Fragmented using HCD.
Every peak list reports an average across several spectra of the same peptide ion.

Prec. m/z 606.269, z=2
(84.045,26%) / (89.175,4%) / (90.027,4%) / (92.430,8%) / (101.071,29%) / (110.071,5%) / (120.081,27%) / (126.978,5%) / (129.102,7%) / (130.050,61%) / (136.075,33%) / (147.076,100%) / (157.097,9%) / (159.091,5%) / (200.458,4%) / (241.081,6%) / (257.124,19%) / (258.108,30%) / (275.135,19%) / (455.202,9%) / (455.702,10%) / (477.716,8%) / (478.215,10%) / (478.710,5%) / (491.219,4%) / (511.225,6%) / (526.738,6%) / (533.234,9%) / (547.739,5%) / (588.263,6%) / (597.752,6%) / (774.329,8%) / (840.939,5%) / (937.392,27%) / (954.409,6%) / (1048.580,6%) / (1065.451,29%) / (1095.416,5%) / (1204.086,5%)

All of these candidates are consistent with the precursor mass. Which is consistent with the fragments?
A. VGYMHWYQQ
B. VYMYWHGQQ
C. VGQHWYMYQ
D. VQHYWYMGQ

A, namely VGYMHWYQQ.

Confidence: 0.99
Marked peaks: 84.045 immonium Q-NH3, 101.071 immonium Q, 110.071 immonium H, 129.102 a2, 130.050 y1-NH3, 136.075 immonium Y, 147.076 y1, 157.097 b2, 159.091 immonium W, 257.124 y2-H2O, 258.108 y2-NH3, 275.135 y2, 478.215 int(WYQ), 533.234 b8++, 588.263 b5, 597.752 precursor-NH3++, 774.329 b6, 937.392 b7, 1065.451 b8, 1095.416 y8-NH3